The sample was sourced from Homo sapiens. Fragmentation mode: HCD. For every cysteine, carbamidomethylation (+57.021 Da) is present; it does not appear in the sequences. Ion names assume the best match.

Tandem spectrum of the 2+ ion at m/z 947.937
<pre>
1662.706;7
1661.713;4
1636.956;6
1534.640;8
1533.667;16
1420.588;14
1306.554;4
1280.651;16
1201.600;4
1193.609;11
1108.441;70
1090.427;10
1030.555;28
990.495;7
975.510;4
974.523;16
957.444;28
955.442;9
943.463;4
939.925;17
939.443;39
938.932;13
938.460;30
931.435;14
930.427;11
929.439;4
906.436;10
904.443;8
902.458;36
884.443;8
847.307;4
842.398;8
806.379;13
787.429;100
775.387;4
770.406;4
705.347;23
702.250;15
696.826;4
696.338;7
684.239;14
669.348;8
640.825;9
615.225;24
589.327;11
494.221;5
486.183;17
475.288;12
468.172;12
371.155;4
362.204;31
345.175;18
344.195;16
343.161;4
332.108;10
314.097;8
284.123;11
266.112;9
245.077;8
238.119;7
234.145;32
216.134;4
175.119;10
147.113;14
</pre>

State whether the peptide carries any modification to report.
Yes. Modification entry: cyclisation to pyroglutamate on the N-terminus.

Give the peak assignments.
147.113 -> y1 +K; 234.145 -> y2 +S; 362.204 -> y3 +Q; 475.288 -> y4 +I; 589.327 -> y5 +N; 787.429 -> y7 +PT; 902.458 -> y8 +D; 1030.555 -> y9 +K; 1193.609 -> y10 +Y; 1280.651 -> y11 +S; 640.825 -> y11^2; 705.347 -> y12^2 +E; 806.379 -> y14^2 +SD; 284.123 -> b3 +(-17.03)-QTA; 371.155 -> b4 +S; 486.183 -> b5 +D; 615.225 -> b6 +E; 702.250 -> b7 +S; 1108.441 -> b10 +YKD; 1306.554 -> b12 +PT; 1420.588 -> b13 +N; 1533.667 -> b14 +I; 1661.713 -> b15 +Q; 216.134 -> y2-H2O; 344.195 -> y3-H2O; 345.175 -> y3-NH3; 770.406 -> y7-NH3; 884.443 -> y8-H2O; 696.338 -> y12-H2O^2; 696.826 -> y12-NH3^2; 266.112 -> b3-H2O; 468.172 -> b5-H2O; 684.239 -> b7-H2O; 847.307 -> b8-H2O; 1090.427 -> b10-H2O; 343.161 -> a4; 938.932 -> p-H2O^2; 245.077 -> int DE; 314.097 -> int SDE-H2O; 332.108 -> int SDE; 494.221 -> int SYKD; 1662.706 -> b15 iso1

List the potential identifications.
(-17.03)-QTASDESYKDPTNIQSK - confident

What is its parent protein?
Spectrin alpha chain, non-erythrocytic 1 (SPTAN1, Q13813), residues 1572 to 1588.